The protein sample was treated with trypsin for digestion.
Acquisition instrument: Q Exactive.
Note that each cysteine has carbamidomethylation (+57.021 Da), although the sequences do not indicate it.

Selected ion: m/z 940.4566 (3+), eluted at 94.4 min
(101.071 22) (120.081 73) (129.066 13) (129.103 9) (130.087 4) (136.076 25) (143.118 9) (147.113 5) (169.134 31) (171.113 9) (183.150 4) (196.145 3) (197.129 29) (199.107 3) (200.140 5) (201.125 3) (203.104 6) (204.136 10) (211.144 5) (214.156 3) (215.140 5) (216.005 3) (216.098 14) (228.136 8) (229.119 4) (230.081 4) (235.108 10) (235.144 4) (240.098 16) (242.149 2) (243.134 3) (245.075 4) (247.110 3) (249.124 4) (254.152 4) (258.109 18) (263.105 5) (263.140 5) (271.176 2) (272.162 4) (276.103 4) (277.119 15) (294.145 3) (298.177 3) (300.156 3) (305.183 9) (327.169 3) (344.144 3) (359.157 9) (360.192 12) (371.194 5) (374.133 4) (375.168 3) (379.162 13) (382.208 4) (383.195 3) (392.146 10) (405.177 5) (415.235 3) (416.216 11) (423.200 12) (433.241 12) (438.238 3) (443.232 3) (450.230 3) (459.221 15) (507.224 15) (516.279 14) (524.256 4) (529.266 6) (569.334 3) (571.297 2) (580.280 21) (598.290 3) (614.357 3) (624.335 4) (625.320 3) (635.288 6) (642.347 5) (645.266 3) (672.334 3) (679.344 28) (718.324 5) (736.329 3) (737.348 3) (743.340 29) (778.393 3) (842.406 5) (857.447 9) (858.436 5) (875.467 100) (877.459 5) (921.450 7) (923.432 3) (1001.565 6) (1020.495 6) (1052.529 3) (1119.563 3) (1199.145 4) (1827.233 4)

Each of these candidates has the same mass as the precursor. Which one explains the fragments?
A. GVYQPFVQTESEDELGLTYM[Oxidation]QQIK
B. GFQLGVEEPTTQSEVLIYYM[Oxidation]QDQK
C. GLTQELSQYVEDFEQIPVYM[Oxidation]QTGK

Chosen: C (GLTQELSQYVEDFEQIPVYM[Oxidation]QTGK). Ion matches (b and y): 2 for A, 1 for B and 15 for C.

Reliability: 99%
Fragment matches:
y1	147.113
y2	204.136
y3	305.183
y4	433.241
y5	580.280
y6	743.340
y7	842.406
y9	1052.529
b2	171.113
b3	272.162
b5	529.266
b6	642.347
b8	857.447
b9	1020.495
b10	1119.563
y1-H2O	129.103
y1-NH3	130.087
y4-H2O	415.235
y4-NH3	416.216
y5-CH4SO	516.279
y6-CH4SO	679.344
y8-CH4SO	875.467
y8-H2O	921.450
b3-H2O	254.152
b4-H2O	382.208
b4-NH3	383.195
b6-H2O	624.335
b6-NH3	625.320
a2	143.118
int(VED)	344.144
int(TQE)	359.157
int(PVY)	360.192
int(QEL)	371.194
int(EDF-H2O)	374.133
int(SQY)	379.162
int(EDF)	392.146
int(FEQ)	405.177
int(PVYM[Oxidation]Q)	635.288
imm. Q	101.071
imm. F	120.081
imm. Y	136.076